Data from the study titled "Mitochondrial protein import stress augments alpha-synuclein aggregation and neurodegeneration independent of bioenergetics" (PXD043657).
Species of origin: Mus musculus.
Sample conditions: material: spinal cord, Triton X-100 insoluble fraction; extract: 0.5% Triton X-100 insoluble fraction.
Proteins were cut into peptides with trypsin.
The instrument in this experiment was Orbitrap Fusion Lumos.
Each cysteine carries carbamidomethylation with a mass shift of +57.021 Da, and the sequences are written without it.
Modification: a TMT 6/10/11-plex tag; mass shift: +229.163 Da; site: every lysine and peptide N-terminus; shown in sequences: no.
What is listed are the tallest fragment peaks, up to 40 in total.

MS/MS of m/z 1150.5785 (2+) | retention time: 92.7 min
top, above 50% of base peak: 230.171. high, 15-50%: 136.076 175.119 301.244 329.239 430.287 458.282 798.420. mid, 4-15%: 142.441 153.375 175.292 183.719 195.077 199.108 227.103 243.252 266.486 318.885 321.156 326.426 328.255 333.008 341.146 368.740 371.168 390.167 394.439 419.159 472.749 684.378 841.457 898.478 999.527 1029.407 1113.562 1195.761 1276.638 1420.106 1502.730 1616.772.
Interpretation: VEPENPEYNTGYAVVAYR (prob. 99%)
Formula: C101[13C]4H155N24[15N]O33
Theoretical neutral mass: 2299.1324 Da
Error: +4.4 ppm
Backbone bonds with an ion: 10 of 17
Protein: Antiviral innate immune response effector IFIT1 (Ifit1, Q64282)
Fragment matches:
y1: 175.119
y7: 841.457
y8: 898.478
y9: 999.527
y10: 1113.562
y11: 1276.638
y13: 1502.730
y14: 1616.772
b1: 329.239
b2: 458.282
b4: 684.378
b5: 798.420
y2-NH3: 321.156
a1: 301.244
a2: 430.287
internal-EP-CO: 199.108
internal-EP: 227.103
internal-PEN: 341.146
internal-PEY: 390.167
immonium Y: 136.076
cleaved tag: 230.171